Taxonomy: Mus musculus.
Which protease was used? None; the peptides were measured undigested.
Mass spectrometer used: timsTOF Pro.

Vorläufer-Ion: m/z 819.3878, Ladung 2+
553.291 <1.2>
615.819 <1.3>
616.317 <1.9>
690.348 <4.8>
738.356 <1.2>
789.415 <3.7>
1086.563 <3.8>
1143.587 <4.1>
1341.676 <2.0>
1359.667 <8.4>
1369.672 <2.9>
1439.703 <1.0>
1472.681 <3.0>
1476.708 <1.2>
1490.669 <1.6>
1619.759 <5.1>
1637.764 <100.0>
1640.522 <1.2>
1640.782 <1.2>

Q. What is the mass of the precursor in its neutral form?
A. Evaluating 2 × (m/z − 1.00728) gives 1636.761 Da.

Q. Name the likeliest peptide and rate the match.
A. YDESGPSIVHRKCF (confidence 0.99)

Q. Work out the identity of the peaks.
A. 1637.764 -> p+, 1359.667 -> y12+, 690.348 -> y5+, 1143.587 -> y10+, 1086.563 -> y9+, 789.415 -> y6+, 1472.681 -> b13+, 1369.672 -> b12+, 1341.676 -> y12-H2O+, 616.317 -> y11++ 13C, 615.819 -> y11++, 553.291 -> y4+

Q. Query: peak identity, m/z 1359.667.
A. The ion observed at m/z 1359.667 is y12+. It represents the last 12 residues (ESGPSIVHRKCF), charge 1+.

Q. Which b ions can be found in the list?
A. b12 and b13.

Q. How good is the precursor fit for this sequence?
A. Against the calculated m/z of 819.3907, the error is -3.5 ppm.